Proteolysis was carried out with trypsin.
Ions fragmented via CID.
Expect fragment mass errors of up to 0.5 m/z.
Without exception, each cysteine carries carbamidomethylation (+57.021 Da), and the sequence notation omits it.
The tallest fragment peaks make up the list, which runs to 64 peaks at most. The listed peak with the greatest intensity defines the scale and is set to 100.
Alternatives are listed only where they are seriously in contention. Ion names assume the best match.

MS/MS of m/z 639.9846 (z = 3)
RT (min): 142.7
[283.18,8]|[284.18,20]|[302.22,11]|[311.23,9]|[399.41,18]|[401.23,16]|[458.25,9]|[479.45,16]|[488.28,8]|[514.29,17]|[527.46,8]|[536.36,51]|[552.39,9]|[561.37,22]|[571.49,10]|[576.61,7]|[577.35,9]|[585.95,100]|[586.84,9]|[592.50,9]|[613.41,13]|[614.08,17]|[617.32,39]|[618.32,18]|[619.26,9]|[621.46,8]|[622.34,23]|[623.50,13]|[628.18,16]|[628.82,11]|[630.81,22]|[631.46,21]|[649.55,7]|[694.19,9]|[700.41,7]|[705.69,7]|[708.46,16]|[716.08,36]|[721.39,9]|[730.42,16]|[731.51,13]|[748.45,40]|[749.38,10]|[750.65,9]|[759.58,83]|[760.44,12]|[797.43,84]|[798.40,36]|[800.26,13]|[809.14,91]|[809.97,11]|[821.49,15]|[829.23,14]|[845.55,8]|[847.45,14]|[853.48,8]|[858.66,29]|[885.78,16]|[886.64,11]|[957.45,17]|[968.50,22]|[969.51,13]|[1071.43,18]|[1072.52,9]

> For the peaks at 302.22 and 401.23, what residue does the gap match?
For a gap of 99.01, the match is valine (V), with residue mass 99.07.

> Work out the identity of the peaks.
* 302.22 = b(3)
* 399.41 = y(7)^2+
* 401.23 = b(4)
* 479.45 = y(8)^2+
* 488.28 = b(5)
* 514.29 = y(4)
* 536.36 = y(9)^2+
* 552.39 = b(10)-H2O^2+
* 561.37 = b(10)^2+
* 585.95 = y(10)^2+
* 613.41 = y(5)
* 617.32 = b(6)-H2O
* 618.32 = b(6)-H2O isotope
* 700.41 = y(6)
* 716.08 = y(12)^2+
* 730.42 = b(7)-H2O
* 748.45 = b(7)
* 749.38 = b(7) isotope
* 759.58 = y(13)^2+
* 797.43 = y(7)
* 798.40 = y(7) isotope
* 809.14 = y(14)^2+
* 847.45 = b(8)
* 858.66 = y(15)^2+
* 957.45 = y(8)
* 1071.43 = y(9)
* 1072.52 = y(9) isotope

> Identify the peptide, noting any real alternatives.
- DSVVSFIVNCPSVGFYK (prob. 99%)